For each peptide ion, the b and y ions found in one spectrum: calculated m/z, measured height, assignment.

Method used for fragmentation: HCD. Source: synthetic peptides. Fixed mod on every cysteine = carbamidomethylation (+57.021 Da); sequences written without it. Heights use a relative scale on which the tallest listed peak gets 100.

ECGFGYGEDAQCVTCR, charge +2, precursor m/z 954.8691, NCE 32
175.119 7% = y1
290.081 14% = b2
335.150 12% = y2
347.102 18% = b3
436.197 37% = y3
494.170 2% = b4
535.266 14% = y4
551.192 3% = b5
679.777 2% = y11^2
695.296 31% = y5
823.355 20% = y6
894.392 42% = y7
1009.419 38% = y8
1138.462 16% = y9
1195.483 100% = y10
1358.546 28% = y11
1415.568 63% = y12
1562.636 8% = y13
1619.658 15% = y14

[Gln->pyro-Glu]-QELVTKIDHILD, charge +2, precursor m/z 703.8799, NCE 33
247.129 26% = y2
354.166 32% = b3
453.234 13% = b4
497.272 7% = y4
524.277 100% = b9^2
554.282 14% = b5
580.819 12% = b10^2
725.383 7% = y6
795.461 7% = b7
853.478 10% = y7
910.488 57% = b8
954.525 19% = y8
1047.547 66% = b9
1160.631 9% = b10

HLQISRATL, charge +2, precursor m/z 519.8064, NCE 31
132.102 1% = y1
251.150 50% = b2
368.217 3% = b6^2
379.209 3% = b3
403.735 4% = b7^2
454.259 9% = b8^2
547.320 11% = y5
660.404 24% = y6
788.462 100% = y7
901.547 53% = y8

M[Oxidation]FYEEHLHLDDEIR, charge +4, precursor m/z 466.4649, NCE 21
175.119 10% = y1
288.203 32% = y2
295.111 5% = b2
380.695 15% = y6^2
383.200 8% = y9^3
417.246 8% = y3
426.214 14% = y10^3
444.529 13% = b10^3
469.228 28% = y11^3
482.871 4% = b11^3
505.767 14% = y8^2
523.583 100% = y12^3
532.273 42% = y4
552.234 19% = b8^2
572.606 65% = y13^3
574.296 10% = y9^2
587.217 5% = b4
638.818 10% = y10^2
647.299 29% = y5
703.339 15% = y11^2
784.871 7% = y12^2

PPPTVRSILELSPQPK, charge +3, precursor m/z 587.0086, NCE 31
147.113 5% = y1
195.113 7% = b2
244.166 35% = y2
469.277 7% = y4
481.295 2% = b9^2
545.816 4% = b10^2
556.309 5% = y5
602.358 3% = b11^2
645.874 8% = b12^2
669.393 4% = y6
683.906 1% = y12^2
734.430 9% = y13^2
758.430 4% = b14^2
782.956 100% = y14^2
798.436 4% = y7
831.483 46% = y15^2
911.520 1% = y8
1111.636 1% = y10
1290.742 1% = b12

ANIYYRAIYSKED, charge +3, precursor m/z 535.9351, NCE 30
134.045 2% = y1
186.087 72% = b2
263.087 6% = y2
299.171 9% = b3
321.142 2% = y5^2
391.182 12% = y3
478.214 14% = y4
491.254 8% = y8^2
572.785 77% = y9^2
641.278 22% = y5
654.317 100% = y10^2
710.859 52% = y11^2
754.362 6% = y6
767.880 11% = y12^2
825.399 2% = y7
852.436 4% = b7
1144.563 2% = y9

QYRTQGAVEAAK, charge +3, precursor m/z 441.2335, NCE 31
145.097 9% = y3^2
147.113 100% = y1
218.150 51% = y2
259.153 16% = y5^2
275.143 3% = b4^2
289.187 65% = y3
367.683 3% = b6^2
403.201 4% = b7^2
418.230 94% = y4
452.735 3% = b8^2
515.786 22% = y10^2
517.298 88% = y5
549.278 57% = b4
588.335 24% = y6
597.317 46% = y11^2
645.357 47% = y7
805.395 9% = b7
904.464 3% = b8

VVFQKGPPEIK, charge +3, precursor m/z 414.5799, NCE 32
147.113 45% = y1
199.144 35% = b2
260.197 61% = y2
292.176 3% = y5^2
384.734 12% = y7^2
389.239 4% = y3
448.764 5% = y8^2
486.292 29% = y4
522.298 28% = y9^2
571.832 8% = y10^2
583.345 50% = y5
640.366 100% = y6
659.388 2% = b6
768.461 74% = y7
896.520 7% = y8
1043.588 2% = y9

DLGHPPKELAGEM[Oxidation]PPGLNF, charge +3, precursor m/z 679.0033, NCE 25
166.086 81% = y1
229.118 13% = b2
280.129 64% = y2
393.213 3% = y3
423.199 36% = b4
494.267 2% = b9^2
529.785 7% = b10^2
547.287 5% = y5
558.296 2% = b11^2
622.817 9% = b12^2
644.340 22% = y6
696.335 92% = b13^2
744.861 24% = b14^2
793.388 7% = b15^2
806.906 3% = y15^2
821.898 80% = b16^2
878.440 100% = b17^2
903.946 11% = y17^2
935.462 70% = b18^2
1058.563 2% = b10
1244.627 2% = b12
1391.662 9% = b13

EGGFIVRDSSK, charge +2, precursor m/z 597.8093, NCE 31
147.113 65% = y1
187.071 14% = b2
234.145 28% = y2
244.093 26% = b3
321.177 47% = y3
391.161 21% = b4
402.732 13% = y7^2
436.204 6% = y4
476.267 39% = y8^2
504.777 44% = y9^2
533.288 66% = y10^2
592.305 45% = y5
691.373 100% = y6
804.457 82% = y7
874.442 38% = b8
951.526 17% = y8
961.474 17% = b9
1008.547 24% = y9
1048.506 37% = b10
1065.569 20% = y10